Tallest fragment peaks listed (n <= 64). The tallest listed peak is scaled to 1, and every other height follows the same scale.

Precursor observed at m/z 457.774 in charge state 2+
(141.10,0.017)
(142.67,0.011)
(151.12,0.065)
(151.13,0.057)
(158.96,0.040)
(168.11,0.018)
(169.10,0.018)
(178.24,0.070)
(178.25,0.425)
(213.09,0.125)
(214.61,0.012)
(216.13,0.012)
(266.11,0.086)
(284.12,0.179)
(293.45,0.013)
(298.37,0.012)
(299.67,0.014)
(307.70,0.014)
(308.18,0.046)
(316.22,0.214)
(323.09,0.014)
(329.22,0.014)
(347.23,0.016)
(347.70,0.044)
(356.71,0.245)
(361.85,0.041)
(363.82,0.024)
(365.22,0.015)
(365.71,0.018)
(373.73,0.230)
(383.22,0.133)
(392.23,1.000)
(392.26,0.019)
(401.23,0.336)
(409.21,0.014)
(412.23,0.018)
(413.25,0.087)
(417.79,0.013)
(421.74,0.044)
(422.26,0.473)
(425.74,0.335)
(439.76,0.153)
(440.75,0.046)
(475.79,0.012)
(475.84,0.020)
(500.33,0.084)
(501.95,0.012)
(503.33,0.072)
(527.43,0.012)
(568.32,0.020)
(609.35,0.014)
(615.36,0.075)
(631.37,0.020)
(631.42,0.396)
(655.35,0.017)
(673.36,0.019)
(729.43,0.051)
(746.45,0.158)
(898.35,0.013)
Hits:
- APDKRSKL (prob. 99%)
PTMs: none; Formula: C39H71N13O12; Theoretical neutral mass: 913.5345 Da; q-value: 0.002; Protein match: SNW domain-containing protein 1 (SNW1, Q13573); Protein positions: 373-380; Organism: Homo sapiens; Precursor neutral mass: 913.533 Da
Peaks accounted for: a(2) = 141.10; b(2) = 169.10; internal PD = 213.09; internal SK = 216.13; b(3)-H2O = 266.11; b(3) = 284.12; y(5)-NH3++ = 307.70; y(5)++ = 316.22; y(3)-H2O = 329.22; y(3) = 347.23; y(6)-NH3++ = 365.22; y(6)++ = 373.73; b(7)-H2O++ = 383.22; b(7)++ = 392.23; y(7)-H2O++ = 413.25; y(7)++ = 422.26; internal KRSK = 500.33; y(4) = 503.33; b(5) = 568.32; y(5) = 631.42; b(6) = 655.35; y(6)-NH3 = 729.43; y(6) = 746.45

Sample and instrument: This sample is of Homo sapiens origin. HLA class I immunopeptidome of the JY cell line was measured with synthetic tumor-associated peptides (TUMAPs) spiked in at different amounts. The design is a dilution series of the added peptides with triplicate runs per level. Conditions of this sample: strain: JY cell line. A protease was not used on the sample before the peptides were measured. Fragment ions were generated by CID.